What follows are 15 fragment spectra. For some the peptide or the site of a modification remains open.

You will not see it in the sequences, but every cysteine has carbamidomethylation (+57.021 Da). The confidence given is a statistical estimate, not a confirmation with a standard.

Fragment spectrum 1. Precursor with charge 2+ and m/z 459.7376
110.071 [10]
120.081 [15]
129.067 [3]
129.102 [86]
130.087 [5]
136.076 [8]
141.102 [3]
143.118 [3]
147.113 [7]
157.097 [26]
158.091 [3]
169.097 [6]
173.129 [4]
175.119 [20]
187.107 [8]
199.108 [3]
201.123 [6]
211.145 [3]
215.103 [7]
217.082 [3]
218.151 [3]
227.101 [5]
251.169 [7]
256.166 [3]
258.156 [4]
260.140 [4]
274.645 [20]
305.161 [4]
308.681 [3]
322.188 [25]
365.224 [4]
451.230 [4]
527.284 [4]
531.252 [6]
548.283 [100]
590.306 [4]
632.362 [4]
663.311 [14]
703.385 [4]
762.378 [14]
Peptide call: GVVDPEFR
Confidence: very high, 99%
Matched intensity: 78%; Taxon: Homo sapiens
Fragment assignments: 548.283 y4, 129.102 a2, 157.097 b2, 322.188 y2, 274.645 y4^2+, 175.119 y1, 120.081 imm F, 663.311 y5, 762.378 y6, 187.107 int(VD-CO), 215.103 int(VD), 531.252 y4-NH3, 227.101 int(PE), 451.230 y3, 305.161 y2-NH3, 199.108 int(PE-CO), 158.091 y1-NH3, 256.166 b3

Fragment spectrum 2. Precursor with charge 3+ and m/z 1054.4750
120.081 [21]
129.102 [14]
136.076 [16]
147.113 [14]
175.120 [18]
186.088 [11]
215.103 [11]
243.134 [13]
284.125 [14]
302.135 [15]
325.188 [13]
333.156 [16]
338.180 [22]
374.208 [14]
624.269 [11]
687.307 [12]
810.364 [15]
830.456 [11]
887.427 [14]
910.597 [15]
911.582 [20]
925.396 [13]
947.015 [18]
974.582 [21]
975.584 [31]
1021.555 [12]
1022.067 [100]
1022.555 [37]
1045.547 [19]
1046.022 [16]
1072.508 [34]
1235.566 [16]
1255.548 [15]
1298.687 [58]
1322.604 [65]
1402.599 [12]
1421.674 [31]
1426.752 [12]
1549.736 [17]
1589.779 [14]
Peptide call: ELLENPVQPINDM(ox)SYFGCLDSVM(ox)ENSK
Confidence: high, 90%
Matched intensity: 17%; Taxon: Homo sapiens
Fragment assignments: 120.081 imm F, 136.076 imm Y, 810.364 y7, 1255.548 y11, 129.102 y1-H2O, 147.113 y1, 925.396 y8, 243.134 b2, 1402.599 y12, 624.269 y5

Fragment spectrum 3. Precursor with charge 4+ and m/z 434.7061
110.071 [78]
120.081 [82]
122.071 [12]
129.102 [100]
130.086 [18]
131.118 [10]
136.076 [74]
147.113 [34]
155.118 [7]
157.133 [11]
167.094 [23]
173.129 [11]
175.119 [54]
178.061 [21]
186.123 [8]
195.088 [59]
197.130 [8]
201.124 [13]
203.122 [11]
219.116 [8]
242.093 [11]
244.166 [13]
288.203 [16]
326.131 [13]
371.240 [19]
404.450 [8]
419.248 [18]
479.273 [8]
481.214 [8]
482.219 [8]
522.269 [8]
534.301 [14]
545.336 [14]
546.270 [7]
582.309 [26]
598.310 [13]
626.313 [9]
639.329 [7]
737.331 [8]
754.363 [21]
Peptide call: GHM(ox)VGFKEDHYMLR
Confidence: high, 90%
Runners-up: GHMVGFKEDHYM(ox)LR - very low, 5%
Matched intensity: 50%; Taxon: Homo sapiens
Fragment assignments (first sequence): 120.081 imm F, 110.071 imm H, 136.076 imm Y, 195.088 b2, 175.119 y1, 582.309 y4, 167.094 a2, 419.248 y3, 288.203 y2, 482.219 y7^2+, 546.270 y8^2+

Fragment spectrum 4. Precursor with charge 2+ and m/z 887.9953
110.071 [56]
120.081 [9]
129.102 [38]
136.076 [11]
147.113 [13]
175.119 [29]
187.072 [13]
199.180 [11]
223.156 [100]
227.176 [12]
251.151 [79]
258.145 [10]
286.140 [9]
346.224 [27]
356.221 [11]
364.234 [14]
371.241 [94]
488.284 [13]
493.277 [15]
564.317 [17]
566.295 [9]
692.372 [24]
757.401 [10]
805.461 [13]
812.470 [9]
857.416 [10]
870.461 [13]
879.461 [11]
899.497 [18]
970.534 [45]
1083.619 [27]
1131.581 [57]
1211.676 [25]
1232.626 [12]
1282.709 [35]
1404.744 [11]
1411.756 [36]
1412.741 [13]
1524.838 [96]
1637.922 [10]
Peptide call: HILEAQIASGGVIDPVR
Confidence: very high, 99%
Matched intensity: 76%; Taxon: Homo sapiens
Fragment assignments: 223.156 a2, 1524.838 y15, 371.241 y3, 251.151 b2, 110.071 imm H, 970.534 y10, 1411.756 y14, 1282.709 y13, 175.119 y1, 1083.619 y11, 346.224 b3-H2O, 1211.676 y12, 692.372 b6, 899.497 y9, 564.317 b5, 493.277 b4, 364.234 b3, 805.461 b7, 227.176 int(IL), 199.180 int(IL-CO), 1404.744 b14, 356.221 int(ILE), 1637.922 y16, 812.470 y8

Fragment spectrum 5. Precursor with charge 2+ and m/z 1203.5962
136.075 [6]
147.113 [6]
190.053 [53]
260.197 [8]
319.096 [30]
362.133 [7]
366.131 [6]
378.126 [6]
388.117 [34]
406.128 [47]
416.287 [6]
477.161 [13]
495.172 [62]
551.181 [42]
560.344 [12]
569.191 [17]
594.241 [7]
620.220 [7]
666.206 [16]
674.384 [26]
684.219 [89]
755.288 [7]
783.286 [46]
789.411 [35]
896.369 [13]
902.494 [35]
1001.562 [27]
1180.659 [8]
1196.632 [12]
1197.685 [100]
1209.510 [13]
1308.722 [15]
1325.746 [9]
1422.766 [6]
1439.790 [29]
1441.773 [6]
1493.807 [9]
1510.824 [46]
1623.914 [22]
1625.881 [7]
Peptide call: (ac)-M(ox)ESYDVIANQPVVIDNGSGVIK
Confidence: very high, 99%
Matched intensity: 94%; Taxon: Homo sapiens
Fragment assignments: 1197.685 y12, 684.219 b5, 495.172 int(ESYD), 190.053 b1, 406.128 b3, 1510.824 y15, 783.286 b6, 551.181 b4-H2O, 789.411 y8, 902.494 y9, 388.117 b3-H2O, 319.096 b2, 1439.790 y14, 1001.562 y10, 674.384 y7, 1623.914 y16, 569.191 b4, 666.206 b5-H2O, 1308.722 y13-NH3, 896.369 b7, 1209.510 b10, 560.344 y6, 1325.746 y13, 1493.807 y15-NH3, 260.197 y2, 1180.659 y12-NH3, 755.288 a6, 620.220 b5-CH4SO, 136.075 imm Y, 416.287 y4, 366.131 int(SYD), 1422.766 y14-NH3, 147.113 y1

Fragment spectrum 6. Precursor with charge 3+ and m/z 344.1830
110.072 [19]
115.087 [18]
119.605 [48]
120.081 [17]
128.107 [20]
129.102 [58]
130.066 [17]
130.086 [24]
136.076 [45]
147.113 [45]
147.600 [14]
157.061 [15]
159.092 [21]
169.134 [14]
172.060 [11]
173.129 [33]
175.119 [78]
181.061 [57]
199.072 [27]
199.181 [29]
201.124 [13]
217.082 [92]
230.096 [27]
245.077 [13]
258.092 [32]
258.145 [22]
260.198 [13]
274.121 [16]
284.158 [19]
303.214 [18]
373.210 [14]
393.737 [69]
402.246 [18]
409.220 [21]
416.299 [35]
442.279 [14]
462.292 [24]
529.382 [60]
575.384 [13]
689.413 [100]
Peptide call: DEPCLLKR
Confidence: very high, 99%
Matched intensity: 37%; Taxon: Homo sapiens
Fragment assignments: 689.413 y5, 217.082 a2, 175.119 y1, 393.737 y6^2+, 529.382 y4, 416.299 y3, 303.214 y2, 245.077 b2

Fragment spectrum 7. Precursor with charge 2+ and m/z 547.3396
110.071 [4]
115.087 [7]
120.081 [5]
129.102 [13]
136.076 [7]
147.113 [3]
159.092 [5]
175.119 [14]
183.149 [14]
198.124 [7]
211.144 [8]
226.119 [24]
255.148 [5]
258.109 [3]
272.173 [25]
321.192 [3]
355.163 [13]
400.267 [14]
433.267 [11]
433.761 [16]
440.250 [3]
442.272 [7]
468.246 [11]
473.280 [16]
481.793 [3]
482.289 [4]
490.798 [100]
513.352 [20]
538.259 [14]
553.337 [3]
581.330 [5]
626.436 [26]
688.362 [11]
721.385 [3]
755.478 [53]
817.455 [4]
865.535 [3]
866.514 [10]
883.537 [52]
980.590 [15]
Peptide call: LPQELLKPR
Confidence: very high, 99%
Matched intensity: 83%; Taxon: Homo sapiens
Fragment assignments: 490.798 y8^2+, 755.478 y6, 883.537 y7, 626.436 y5, 272.173 y2, 226.119 int(PQ), 513.352 y4, 433.761 y7-NH3^2+, 980.590 y8, 400.267 y3, 175.119 y1, 183.149 a2, 355.163 int(PQE), 468.246 b4, 433.267 y7-H2O^2+, 866.514 y7-NH3, 211.144 b2, 442.272 y7^2+, 198.124 int(PQ-CO), 255.148 y2-NH3, 581.330 b5, 482.289 y8-NH3^2+, 258.109 int(QE), 481.793 y8-H2O^2+, 553.337 a5, 440.250 a4, 321.192 b3-H2O

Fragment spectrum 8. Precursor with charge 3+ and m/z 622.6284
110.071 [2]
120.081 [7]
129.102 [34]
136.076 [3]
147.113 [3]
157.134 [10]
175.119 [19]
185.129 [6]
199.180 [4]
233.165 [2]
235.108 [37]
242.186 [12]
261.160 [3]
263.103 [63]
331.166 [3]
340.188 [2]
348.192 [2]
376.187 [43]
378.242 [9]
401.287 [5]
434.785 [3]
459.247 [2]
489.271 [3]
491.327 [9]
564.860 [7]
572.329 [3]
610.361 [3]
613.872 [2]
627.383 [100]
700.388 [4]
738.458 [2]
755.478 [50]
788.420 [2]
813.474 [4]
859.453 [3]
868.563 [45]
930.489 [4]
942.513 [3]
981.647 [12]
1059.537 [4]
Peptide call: M(ox)M(ox)LDQCLELQLFHR
Confidence: high, 90%
Matched intensity: 8%; Taxon: Homo sapiens
Fragment assignments: 175.119 y1, 120.081 imm F, 700.388 y5, 813.474 y6, 942.513 y7, 572.329 y4, 110.071 imm H, 459.247 y3

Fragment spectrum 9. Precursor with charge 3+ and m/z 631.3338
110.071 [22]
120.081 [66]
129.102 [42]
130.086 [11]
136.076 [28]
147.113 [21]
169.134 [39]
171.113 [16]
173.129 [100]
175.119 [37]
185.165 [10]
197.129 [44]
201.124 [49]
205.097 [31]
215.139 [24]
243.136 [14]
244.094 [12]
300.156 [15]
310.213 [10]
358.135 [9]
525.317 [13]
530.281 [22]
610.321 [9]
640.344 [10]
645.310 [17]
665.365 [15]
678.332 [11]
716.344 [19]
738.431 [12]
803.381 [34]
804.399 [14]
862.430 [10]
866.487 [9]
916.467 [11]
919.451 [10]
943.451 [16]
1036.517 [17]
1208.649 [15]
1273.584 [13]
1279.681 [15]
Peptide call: LGELSDKIGSTIDDTISK
Confidence: high, 90%
Matched intensity: 15%; Taxon: Homo sapiens
Fragment assignments: 129.102 y1-H2O, 147.113 y1, 1036.517 y10, 171.113 b2, 300.156 b3, 130.086 y1-NH3, 678.332 y6

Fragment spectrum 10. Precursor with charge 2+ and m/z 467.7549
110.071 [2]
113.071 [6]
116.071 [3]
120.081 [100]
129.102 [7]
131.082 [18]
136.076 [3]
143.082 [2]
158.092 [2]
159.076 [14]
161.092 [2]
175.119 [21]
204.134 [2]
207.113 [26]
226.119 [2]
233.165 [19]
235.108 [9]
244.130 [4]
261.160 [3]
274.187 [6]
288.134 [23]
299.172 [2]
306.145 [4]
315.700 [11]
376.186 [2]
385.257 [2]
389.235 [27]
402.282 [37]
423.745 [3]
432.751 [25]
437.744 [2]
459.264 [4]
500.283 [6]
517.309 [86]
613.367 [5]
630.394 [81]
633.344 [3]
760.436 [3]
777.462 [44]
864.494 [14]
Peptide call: SESIDKVR as its M+1 isotope
Confidence: high, 90%
Matched intensity: 41%
Fragment assignments: 517.309 y4, 630.394 y5, 402.282 y3, 175.119 y1, 315.700 y5^2+, 274.187 y2, 500.283 y4-NH3, 613.367 y5-NH3, 244.130 int(DK), 385.257 y3-NH3, 158.092 y1-NH3

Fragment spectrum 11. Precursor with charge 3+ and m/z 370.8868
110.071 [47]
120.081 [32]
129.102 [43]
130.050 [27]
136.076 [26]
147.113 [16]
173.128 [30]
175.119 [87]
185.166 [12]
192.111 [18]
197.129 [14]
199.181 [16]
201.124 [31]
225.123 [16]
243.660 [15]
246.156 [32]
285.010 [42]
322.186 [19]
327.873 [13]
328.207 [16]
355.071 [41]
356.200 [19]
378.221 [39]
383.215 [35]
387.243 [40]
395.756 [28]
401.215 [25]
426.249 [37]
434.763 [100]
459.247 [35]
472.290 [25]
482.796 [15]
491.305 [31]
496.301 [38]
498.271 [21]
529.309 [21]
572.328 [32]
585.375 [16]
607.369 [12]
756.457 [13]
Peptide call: (ac)-MSILKIHAR
Confidence: very high, 99%
Matched intensity: 24%; Taxon: Homo sapiens
Fragment assignments: 175.119 y1, 110.071 imm H, 496.301 y4, 383.215 y3, 246.156 y2, 322.186 int(IHA), 192.111 y3^2+, 607.369 y5-NH3

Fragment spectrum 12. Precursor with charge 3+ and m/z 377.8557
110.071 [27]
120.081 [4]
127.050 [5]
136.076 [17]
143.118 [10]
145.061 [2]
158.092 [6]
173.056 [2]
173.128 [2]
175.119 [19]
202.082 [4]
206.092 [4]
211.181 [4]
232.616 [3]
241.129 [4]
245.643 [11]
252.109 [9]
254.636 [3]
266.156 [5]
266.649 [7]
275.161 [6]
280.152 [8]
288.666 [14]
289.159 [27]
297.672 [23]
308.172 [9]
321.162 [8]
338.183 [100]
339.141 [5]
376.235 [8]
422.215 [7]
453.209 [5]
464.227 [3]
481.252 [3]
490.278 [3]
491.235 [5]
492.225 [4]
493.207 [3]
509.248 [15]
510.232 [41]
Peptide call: GIHNSIGDYR
Confidence: very high, 99%
Matched intensity: 66%; Taxon: Homo sapiens
Fragment assignments: 338.183 y2, 510.232 y4, 110.071 imm H, 175.119 y1, 136.076 imm Y, 509.248 b5, 143.118 a2, 308.172 b3, 252.109 int(HN), 422.215 b4, 158.092 y1-NH3, 491.235 b5-H2O, 339.141 int(HNS), 453.209 y3, 202.082 int(NS), 492.225 b5-NH3, 481.252 a5, 493.207 y4-NH3, 145.061 int(GD-CO), 173.056 int(GD)

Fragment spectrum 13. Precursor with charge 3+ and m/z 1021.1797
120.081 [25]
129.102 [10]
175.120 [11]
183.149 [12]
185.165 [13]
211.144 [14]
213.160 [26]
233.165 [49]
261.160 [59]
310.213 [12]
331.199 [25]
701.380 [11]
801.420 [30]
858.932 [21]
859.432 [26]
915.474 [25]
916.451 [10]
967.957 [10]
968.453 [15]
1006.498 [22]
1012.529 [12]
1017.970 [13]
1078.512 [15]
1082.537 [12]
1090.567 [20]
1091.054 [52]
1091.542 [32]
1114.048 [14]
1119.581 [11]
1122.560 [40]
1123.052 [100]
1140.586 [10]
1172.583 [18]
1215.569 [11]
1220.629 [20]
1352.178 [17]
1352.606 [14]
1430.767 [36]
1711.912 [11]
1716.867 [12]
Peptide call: IFVGSSQVPIVFENTDLHSYVVM(ox)NHGR
Confidence: low, 60%
Runners-up: none of these - low, 40%
Fragment assignments: 1123.052 y19^2+ isotope, 261.160 b2, 233.165 a2, 1122.560 y19^2+, 801.420 b8-NH3, 120.081 imm F, 968.453 y16^2+ isotope, 1078.512 y9, 1114.048 y19-NH3^2+, 310.213 int(VPI), 1716.867 b16-NH3, 1215.569 y10, 175.120 y1, 967.957 y16^2+

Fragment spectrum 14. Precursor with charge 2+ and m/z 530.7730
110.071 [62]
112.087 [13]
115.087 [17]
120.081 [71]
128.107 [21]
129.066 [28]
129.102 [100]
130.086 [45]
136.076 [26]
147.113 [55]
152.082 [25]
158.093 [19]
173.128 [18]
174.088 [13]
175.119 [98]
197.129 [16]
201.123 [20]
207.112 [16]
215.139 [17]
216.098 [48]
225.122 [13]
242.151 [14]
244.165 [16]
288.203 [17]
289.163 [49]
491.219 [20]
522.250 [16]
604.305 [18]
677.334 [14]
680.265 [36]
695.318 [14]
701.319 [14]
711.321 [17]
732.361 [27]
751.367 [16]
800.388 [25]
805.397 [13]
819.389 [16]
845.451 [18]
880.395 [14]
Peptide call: QSLDQVTNR
Confidence: high, 95%
Matched intensity: 24%; Taxon: Homo sapiens
Fragment assignments: 175.119 y1, 289.163 y2, 216.098 b2, 732.361 y6, 158.093 y1-NH3, 845.451 y7, 112.087 imm R-NH3

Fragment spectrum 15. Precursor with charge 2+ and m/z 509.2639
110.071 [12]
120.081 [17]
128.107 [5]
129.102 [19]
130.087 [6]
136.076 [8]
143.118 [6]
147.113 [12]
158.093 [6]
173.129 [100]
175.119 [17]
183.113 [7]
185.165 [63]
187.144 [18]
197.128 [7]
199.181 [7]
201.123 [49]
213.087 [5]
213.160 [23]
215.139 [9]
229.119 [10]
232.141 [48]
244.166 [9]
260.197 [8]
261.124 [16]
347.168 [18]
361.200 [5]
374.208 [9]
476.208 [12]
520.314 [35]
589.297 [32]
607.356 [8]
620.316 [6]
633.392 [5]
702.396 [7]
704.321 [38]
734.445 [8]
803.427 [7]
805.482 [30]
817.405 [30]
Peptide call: ISDLDEGIR
Confidence: low, 45%
Runners-up: ISLDDEGIR - very low, 20%; TVLVDEDAR - very low, 5%; none of these - very low, 30%
Fragment assignments (first sequence): 173.129 a2, 201.123 b2, 589.297 y5, 817.405 y7, 175.119 y1, 183.113 b2-H2O, 158.093 y1-NH3

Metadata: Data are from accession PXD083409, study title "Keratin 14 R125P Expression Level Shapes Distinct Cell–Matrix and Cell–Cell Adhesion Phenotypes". Species: Homo sapiens. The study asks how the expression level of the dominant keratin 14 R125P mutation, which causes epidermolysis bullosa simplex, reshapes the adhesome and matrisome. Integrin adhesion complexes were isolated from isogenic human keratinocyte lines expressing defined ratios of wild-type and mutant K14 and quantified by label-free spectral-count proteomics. Experimental condition: material: integrin adhesion complexes from keratinocytes; time: 72 h culture; extract: DTBP-crosslinked integrin adhesion complex isolation, in-gel trypsin digestion. The proteins underwent trypsin digestion. The measurements were made on Q Exactive HF.